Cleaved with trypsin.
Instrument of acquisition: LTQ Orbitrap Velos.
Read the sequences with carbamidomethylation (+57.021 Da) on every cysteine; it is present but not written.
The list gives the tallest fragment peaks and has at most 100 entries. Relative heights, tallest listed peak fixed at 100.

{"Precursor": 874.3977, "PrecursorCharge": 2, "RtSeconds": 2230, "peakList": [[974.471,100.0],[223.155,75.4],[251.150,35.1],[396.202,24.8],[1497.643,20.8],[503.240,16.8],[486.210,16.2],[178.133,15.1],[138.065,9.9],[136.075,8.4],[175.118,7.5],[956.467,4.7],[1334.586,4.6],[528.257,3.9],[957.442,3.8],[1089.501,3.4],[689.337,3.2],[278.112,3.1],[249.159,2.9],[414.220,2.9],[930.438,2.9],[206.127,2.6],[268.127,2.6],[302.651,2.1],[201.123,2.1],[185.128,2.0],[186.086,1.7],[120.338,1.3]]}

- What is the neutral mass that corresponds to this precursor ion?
  (m/z − 1.00728) × 2 = 1746.781 Da.

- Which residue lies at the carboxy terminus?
  Residue: arginine (R).

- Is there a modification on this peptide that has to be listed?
  No, none.

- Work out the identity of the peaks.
  136.075  Imm-Y
175.118  y1
223.155  a2
251.150  b2
278.112  int. YN
396.202  b3-H2O
486.210  y4-NH3
503.240  y4
528.257  b4
689.337  y6
956.467  y9-H2O
957.442  y9-NH3
974.471  y9
1089.501  y10
1334.586  y12
1497.643  y13

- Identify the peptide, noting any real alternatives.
  HIYNMDPSTSVPCAR
Est. probability: 99%
Also possible: none found

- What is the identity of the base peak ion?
  The ion observed at m/z 974.471 is y9. It represents the last 9 residues (PSTSVPCAR), charge 1+.